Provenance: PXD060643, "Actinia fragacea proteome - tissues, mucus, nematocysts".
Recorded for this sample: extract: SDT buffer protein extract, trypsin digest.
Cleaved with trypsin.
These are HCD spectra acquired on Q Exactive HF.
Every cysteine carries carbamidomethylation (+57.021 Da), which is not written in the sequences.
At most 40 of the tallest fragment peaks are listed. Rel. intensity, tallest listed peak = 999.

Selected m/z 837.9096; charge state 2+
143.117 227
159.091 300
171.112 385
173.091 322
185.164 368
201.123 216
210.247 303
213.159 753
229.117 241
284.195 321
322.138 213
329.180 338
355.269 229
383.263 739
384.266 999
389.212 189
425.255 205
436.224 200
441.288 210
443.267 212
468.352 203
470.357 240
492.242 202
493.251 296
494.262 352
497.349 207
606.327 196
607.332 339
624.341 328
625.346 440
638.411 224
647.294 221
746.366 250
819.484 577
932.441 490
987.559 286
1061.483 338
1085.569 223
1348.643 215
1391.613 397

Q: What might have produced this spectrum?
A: {"GLIGSWEWVEENQK": "99%"}

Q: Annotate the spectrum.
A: 143.117 -> a2+, 159.091 -> immonium W, 171.112 -> b2+, 284.195 -> b3+, 389.212 -> y3+, 647.294 -> y5+, 746.366 -> y6+, 932.441 -> y7+, 1061.483 -> y8+, 1391.613 -> y11+

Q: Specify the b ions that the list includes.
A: b2 and b3.

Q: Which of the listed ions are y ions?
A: y3, y5, y6, y7, y8 and y11.